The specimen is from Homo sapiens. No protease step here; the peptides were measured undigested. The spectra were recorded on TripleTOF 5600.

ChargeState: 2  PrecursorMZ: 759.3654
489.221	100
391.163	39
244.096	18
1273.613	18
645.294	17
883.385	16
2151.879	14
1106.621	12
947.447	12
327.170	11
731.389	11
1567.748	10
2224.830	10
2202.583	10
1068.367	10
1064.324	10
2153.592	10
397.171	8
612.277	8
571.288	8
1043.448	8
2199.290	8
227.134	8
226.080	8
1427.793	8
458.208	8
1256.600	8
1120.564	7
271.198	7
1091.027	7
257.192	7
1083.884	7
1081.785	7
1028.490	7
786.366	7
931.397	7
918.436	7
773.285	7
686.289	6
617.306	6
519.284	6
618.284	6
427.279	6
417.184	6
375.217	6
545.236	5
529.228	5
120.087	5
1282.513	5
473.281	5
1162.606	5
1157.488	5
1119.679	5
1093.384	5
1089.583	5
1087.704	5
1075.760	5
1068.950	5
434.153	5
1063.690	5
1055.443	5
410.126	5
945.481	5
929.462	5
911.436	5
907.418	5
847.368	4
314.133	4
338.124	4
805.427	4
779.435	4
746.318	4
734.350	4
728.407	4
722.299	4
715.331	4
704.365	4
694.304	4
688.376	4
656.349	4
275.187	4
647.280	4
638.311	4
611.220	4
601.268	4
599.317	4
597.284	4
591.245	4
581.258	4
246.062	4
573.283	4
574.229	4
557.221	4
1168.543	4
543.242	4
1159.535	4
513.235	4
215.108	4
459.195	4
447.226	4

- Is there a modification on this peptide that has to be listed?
  No modification to report.

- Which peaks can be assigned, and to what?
  571.288 (y5) | 686.289 (y6) | 1028.490 (y9) | 244.096 (b2) | 391.163 (b3) | 618.284 (b5) | 731.389 (b6) | 947.447 (b8) | 1273.613 (b11) | 883.385 (y8-NH3) | 226.080 (b2-H2O) | 601.268 (b5-NH3) | 929.462 (b8-H2O) | 1256.600 (b11-NH3) | 314.133 (TDP internal) | 327.170 (PTQ internal)

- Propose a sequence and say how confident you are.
  DQFVQITDPTQPE
Est. probability: 0.99
Other contenders: -